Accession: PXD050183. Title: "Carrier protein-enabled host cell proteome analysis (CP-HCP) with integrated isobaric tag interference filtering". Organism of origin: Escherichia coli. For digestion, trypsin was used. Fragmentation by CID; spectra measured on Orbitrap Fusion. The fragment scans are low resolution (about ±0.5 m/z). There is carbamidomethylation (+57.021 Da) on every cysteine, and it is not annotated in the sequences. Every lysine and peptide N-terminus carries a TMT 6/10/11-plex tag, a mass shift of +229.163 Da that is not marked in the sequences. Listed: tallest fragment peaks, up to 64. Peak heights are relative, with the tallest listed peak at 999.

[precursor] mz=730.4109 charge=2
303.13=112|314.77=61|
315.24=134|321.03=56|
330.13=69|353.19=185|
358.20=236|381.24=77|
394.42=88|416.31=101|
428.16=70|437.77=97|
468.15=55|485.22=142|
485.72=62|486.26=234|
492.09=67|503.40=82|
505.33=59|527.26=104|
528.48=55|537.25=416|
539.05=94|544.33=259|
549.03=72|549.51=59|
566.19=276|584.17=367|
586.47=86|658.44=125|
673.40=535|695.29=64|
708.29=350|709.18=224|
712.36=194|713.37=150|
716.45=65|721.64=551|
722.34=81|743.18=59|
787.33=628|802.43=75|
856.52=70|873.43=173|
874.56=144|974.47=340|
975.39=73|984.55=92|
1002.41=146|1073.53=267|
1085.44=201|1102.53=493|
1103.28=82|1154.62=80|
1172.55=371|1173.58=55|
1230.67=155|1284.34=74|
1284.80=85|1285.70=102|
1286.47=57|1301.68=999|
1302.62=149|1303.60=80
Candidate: QQTAESQAVIR
P(correct): 99%
PTMs: only the fixed ones | Formula: C58[13C]4H107N18[15N]O21 | Theoretical neutral mass: 1458.7993 Da | Mass error: +5.4 ppm | Matched intensity: 44% | Backbone bonds with an ion: 10 of 10 | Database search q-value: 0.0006 | Taxon: Escherichia coli | Measured neutral mass: 1458.807 Da | Residues the ladder does not order: none
What each peak is: 330.13 is a1, 358.20 is b1, 428.16 is y8-H2O++, 468.15 is b2-H2O, 486.26 is b2, 586.47 is y5, 658.44 is b4, 673.40 is y6, 721.64 is precursor-H2O++, 787.33 is b5, 802.43 is y7, 873.43 is y8, 974.47 is y9, 975.39 is y9 iso1, 1002.41 is b7, 1073.53 is b8, 1085.44 is y10-NH3, 1102.53 is y10, 1154.62 is b9-H2O, 1172.55 is b9, 1173.58 is b9 iso1, 1285.70 is b10